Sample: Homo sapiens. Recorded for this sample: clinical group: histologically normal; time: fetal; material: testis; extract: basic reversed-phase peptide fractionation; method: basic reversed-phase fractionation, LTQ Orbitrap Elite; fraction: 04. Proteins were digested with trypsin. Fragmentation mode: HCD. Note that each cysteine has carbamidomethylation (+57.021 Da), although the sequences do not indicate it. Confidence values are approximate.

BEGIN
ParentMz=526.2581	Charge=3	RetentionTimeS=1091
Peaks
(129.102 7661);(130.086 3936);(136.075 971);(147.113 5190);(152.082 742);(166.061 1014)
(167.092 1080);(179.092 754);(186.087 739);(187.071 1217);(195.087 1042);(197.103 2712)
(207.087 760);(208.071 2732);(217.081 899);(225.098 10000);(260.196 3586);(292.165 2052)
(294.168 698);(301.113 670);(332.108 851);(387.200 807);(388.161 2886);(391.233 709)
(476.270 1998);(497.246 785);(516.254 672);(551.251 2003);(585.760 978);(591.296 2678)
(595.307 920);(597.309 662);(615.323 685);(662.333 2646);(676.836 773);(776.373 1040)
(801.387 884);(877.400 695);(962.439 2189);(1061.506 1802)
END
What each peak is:
y1-H2O: 129.102
y1-NH3: 130.086
Y immonium: 136.075
y1: 147.113
int NA: 186.087
int GE: 187.071
a2: 197.103
b2-H2O: 207.087
int SQ(+0.98): 217.081
b2: 225.098
y2: 260.196
int YK: 292.165
int GEN: 301.113
int DSQ(+0.98): 332.108
b3: 388.161
int YKV: 391.233
y4: 476.270
y13³⁺: 497.246
b4: 516.254
b10²⁺: 551.251
b11-H2O²⁺: 585.760
y5: 591.296
y11²⁺: 595.307
b5-H2O: 597.309
b5: 615.323
y6: 662.333
y12²⁺: 676.836
y7: 776.373
b7: 801.387
y9: 962.439
y10: 1061.506
Proposed peptides:
#1 SHYKVGENADSQ(+0.98)IK (confidence 0.99)
PTMs: deamidation on Q12
Intensity explained: 87%
Bond coverage: 11 of 13
Source protein: Histone H1.0 (H1-0, P07305)
Position in protein: 56-69
Organism: Homo sapiens
Neutral mass: 1575.752 Da